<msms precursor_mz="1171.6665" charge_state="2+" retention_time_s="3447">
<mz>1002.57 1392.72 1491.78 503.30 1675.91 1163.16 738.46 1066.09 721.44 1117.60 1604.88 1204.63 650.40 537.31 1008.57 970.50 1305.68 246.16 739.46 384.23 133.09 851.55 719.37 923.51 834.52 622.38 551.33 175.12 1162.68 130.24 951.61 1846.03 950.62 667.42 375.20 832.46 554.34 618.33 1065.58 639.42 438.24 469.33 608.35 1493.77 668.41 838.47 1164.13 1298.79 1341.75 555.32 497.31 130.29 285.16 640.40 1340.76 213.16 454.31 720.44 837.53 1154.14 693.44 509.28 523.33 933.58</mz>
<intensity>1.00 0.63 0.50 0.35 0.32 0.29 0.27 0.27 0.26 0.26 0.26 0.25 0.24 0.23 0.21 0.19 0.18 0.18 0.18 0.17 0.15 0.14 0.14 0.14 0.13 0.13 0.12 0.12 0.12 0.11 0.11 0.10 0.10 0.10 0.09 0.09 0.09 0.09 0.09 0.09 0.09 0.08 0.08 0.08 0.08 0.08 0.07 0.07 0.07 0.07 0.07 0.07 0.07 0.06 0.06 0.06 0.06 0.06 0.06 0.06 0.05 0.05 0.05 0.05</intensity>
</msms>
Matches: {"VLNGLGIAIVSTSEGVITDKEAR": "99%"}
Molecular formula: C101H176N28O35; Calculated monoisotopic mass: 2341.2853 Da; Explained intensity: 63%; Bond coverage: 19 of 22; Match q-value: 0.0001; Observed mass: 2341.318 Da; Stretches of unproven order: V1-L2, E14-V16
Ion assignments: {"175.12": "y(1)", "213.16": "b(2)", "246.16": "y(2)", "285.16": "int. LNG", "375.20": "y(3)", "384.23": "b(4)", "497.31": "b(5)", "503.30": "y(4)", "537.31": "b(6)-17", "554.34": "b(6)", "618.33": "y(5)", "650.40": "b(7)-17", "667.42": "b(7)", "719.37": "y(6)", "720.44": "b(8)-18", "721.44": "b(8)-17", "738.46": "b(8)", "832.46": "y(7)", "834.52": "b(9)-17", "838.47": "y(16)(2+)", "851.55": "b(9)", "923.51": "y(18)(2+)", "933.58": "b(10)-17", "950.62": "b(10)", "1008.57": "y(20)(2+)", "1117.60": "y(10)", "1163.16": "parent-17(2+)", "1204.63": "y(11)", "1305.68": "y(12)", "1392.72": "y(13)", "1491.78": "y(14)", "1604.88": "y(15)", "1675.91": "y(16)", "1846.03": "y(18)"}

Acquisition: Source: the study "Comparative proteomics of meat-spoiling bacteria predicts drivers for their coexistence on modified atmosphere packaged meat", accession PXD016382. The sample: material: bacterial cells; medium: meat simulation medium; time: exponential growth phase. Digestion protease: trypsin. Acquired on Q Exactive HF-X with HCD.